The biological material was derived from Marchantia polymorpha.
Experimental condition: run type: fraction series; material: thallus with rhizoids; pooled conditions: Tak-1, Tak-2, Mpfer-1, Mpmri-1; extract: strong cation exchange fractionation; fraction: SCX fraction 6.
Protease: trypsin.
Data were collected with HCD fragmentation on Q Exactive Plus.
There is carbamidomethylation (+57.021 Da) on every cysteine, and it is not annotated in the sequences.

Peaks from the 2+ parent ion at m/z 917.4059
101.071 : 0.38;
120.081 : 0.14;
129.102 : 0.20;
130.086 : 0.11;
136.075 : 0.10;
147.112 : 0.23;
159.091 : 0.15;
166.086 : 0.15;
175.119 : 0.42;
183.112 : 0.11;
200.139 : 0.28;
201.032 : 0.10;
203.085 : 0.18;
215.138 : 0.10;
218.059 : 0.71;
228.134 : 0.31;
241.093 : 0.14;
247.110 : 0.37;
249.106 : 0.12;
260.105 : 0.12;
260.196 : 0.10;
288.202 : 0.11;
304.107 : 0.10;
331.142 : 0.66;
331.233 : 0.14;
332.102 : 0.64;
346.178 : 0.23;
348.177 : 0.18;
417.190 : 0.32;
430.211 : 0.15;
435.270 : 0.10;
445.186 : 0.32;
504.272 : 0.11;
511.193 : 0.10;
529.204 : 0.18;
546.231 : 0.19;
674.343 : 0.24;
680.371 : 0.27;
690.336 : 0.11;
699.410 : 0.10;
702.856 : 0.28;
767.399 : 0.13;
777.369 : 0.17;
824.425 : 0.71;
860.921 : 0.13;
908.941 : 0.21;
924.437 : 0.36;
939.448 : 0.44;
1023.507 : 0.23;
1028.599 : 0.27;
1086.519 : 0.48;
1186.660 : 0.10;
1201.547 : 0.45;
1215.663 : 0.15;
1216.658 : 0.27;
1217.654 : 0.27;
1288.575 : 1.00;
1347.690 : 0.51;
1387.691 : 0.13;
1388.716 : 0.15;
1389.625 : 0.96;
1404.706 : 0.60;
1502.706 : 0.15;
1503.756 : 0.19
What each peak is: 1288.575 is y12; 1389.625 is y13; 824.425 is y8; 218.059 is b2; 332.102 is b3; 1086.519 is y10; 1201.547 is y11; 939.448 is y9; 175.119 is y1; 445.186 is b4; 417.190 is a4; 228.134 is NL internal; 200.139 is NL-28 internal; 680.371 is y6; 546.231 is b5; 529.204 is b5-17; 1502.706 is y14; 120.081 is F immonium; 767.399 is y7; 288.202 is y2; 435.270 is y3; 304.107 is a3; 215.138 is LT internal
Proposed sequence: GCNLTSDFDGSGSTFIR, high
Calculated mass: 1832.7999 Da; Error: -1.5 ppm; Explained intensity: 50%; Backbone bonds with an ion: 13 of 16; Neutral mass: 1832.797 Da; Order not shown by the fragments: G1-C2, G12-T14